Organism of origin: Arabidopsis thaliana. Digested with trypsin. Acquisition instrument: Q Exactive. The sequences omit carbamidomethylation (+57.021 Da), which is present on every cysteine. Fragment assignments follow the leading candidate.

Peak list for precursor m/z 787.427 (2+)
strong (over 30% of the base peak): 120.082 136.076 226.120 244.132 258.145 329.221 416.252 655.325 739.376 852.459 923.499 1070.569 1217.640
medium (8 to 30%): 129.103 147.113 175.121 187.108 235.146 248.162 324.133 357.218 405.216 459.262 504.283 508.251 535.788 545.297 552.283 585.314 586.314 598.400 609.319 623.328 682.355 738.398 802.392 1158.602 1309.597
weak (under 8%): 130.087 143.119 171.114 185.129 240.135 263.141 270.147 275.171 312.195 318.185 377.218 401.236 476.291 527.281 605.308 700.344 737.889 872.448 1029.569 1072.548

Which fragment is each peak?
[(147.113, "y1 +K"), (248.162, "y2 +T"), (416.252, "y4 +PA"), (545.297, "y5 +E"), (682.355, "y6 +H"), (739.376, "y7 +G"), (852.459, "y8 +I"), (923.499, "y9 +A"), (1070.569, "y10 +F"), (535.788, "y10^2"), (1217.640, "y11 +F"), (609.319, "y11^2"), (737.889, "y14^2 +SGL"), (187.108, "b2 +VS"), (244.132, "b3 +G"), (357.218, "b4 +L"), (504.283, "b5 +F"), (1029.569, "b10"), (1158.602, "b11 +E"), (129.103, "y1-18"), (130.087, "y1-17"), (527.281, "y5-18"), (226.120, "b3-18"), (329.221, "a4"), (476.291, "a5"), (143.119, "internal-GL-28"), (171.114, "internal-GL"), (185.129, "internal-AI"), (240.135, "internal-SGL-18"), (258.145, "internal-SGL"), (270.147, "internal-PAT"), (318.185, "internal-GLF"), (324.133, "internal-GHE"), (405.216, "internal-SGLF"), (120.082, "immonium F")]

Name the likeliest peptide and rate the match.
VSGLFFAIGHEPATK, confident, 99%

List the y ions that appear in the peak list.
y1, y2, y4, y5, y6, y7, y8, y9, y10, y11 and y14.

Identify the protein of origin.
Thioredoxin reductase 1, mitochondrial (NTR1, Q39243), residues 290 to 304 (other genes whose proteins hold it: 8).

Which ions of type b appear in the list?
b2, b3, b4, b5, b10 and b11.

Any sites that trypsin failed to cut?
No site was missed.